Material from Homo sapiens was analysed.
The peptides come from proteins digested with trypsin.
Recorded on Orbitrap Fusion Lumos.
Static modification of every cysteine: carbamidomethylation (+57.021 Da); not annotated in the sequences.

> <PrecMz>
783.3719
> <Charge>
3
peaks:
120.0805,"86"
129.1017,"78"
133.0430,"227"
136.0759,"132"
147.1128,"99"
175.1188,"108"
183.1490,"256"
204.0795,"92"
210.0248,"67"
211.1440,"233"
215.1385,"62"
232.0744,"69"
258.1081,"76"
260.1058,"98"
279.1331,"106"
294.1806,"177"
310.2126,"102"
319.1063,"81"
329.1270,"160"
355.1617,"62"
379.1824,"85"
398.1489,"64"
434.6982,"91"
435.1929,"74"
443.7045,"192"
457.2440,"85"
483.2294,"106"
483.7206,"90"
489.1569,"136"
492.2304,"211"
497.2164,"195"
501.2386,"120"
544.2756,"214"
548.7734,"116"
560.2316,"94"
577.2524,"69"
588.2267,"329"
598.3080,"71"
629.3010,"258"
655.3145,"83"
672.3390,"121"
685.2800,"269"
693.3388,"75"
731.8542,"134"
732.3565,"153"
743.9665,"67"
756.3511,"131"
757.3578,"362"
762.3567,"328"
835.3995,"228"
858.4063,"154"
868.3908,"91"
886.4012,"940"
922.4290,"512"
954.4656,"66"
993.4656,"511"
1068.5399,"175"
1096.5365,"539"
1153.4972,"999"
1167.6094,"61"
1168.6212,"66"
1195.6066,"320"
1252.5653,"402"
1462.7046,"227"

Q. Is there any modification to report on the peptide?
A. The answer is no.

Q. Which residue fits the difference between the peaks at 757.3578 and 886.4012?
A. The residue matching the gap of 129.0434 is glutamate (E), residue mass 129.0426.

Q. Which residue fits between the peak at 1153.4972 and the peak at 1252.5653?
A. A difference of 99.0681 is observed; it matches valine (V), residue mass 99.0684.

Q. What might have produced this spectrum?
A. ERSQQQEPLVCASYQSYFK
Estimated confidence: 0.99

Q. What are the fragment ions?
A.
- 120.0805: F immonium
- 129.1017: y1-H2O
- 133.0430: C(cam) immonium
- 136.0759: Y immonium
- 147.1128: y1
- 183.1490: PL-CO internal
- 204.0795: CA-CO internal
- 211.1440: PL internal
- 232.0744: CA internal
- 258.1081: QE internal
- 260.1058: VC internal
- 294.1806: y2
- 310.2126: PLV internal
- 319.1063: CAS internal
- 355.1617: QEP internal
- 379.1824: b6^2+
- 434.6982: b7-H2O^2+
- 435.1929: b7-NH3^2+
- 443.7045: b7^2+
- 457.2440: y3
- 483.2294: b4-H2O
- 483.7206: b8-NH3^2+
- 492.2304: b8^2+
- 501.2386: b4
- 544.2756: y4
- 548.7734: b9^2+
- 577.2524: y9^2+
- 598.3080: b10^2+
- 629.3010: b5
- 655.3145: y5-NH3
- 672.3390: y5
- 731.8542: y12^2+
- 732.3565: y12^2+ iso1
- 757.3578: b6
- 835.3995: y6
- 858.4063: a7
- 868.3908: b7-H2O
- 886.4012: b7
- 922.4290: y7
- 993.4656: y8
- 1068.5399: a9
- 1096.5365: b9
- 1153.4972: y9
- 1167.6094: a10
- 1168.6212: a10 iso1
- 1195.6066: b10
- 1252.5653: y10
- 1462.7046: y12